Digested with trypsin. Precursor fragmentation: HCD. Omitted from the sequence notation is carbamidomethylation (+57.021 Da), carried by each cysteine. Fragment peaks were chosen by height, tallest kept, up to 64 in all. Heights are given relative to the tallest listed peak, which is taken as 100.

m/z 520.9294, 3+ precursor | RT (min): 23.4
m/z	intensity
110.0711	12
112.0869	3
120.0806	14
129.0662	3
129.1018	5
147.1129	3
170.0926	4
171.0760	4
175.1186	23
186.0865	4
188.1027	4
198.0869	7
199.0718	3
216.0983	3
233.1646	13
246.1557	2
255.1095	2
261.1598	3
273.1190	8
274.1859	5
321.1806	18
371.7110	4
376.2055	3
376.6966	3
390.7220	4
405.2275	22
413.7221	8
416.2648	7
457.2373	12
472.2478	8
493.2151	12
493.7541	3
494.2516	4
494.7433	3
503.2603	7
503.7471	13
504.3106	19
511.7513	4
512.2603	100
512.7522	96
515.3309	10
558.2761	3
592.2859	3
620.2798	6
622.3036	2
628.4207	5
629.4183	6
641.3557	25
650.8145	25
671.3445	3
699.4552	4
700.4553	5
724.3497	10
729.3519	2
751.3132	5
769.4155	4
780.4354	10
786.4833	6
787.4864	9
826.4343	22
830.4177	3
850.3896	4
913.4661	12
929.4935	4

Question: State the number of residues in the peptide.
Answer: Residue count: 13.

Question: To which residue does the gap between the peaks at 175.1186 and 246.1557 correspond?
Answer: The residue matching the gap of 71.0371 is alanine (A), residue mass 71.0371.

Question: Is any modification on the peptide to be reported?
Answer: No, none.

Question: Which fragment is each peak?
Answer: 650.8145 (y11^2+), 175.1186 (y1), 321.1806 (y5-H2O^2+), 120.0806 (imm F), 233.1646 (a2), 724.3497 (y12^2+), 188.1027 (y3^2+), 494.2516 (y8^2+ 13C), 493.7541 (y8^2+), 558.2761 (y9^2+), 112.0869 (imm R-NH3), 261.1598 (b2), 246.1557 (y2), 622.3036 (y10^2+)

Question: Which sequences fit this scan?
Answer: LFGQETPEQREAR
Confidence in the match: 99%

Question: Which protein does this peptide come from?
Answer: Sorting nexin-4 (SNX4, O95219, Homo sapiens), residues 362 to 374; it is shared, with other genes numbering 2.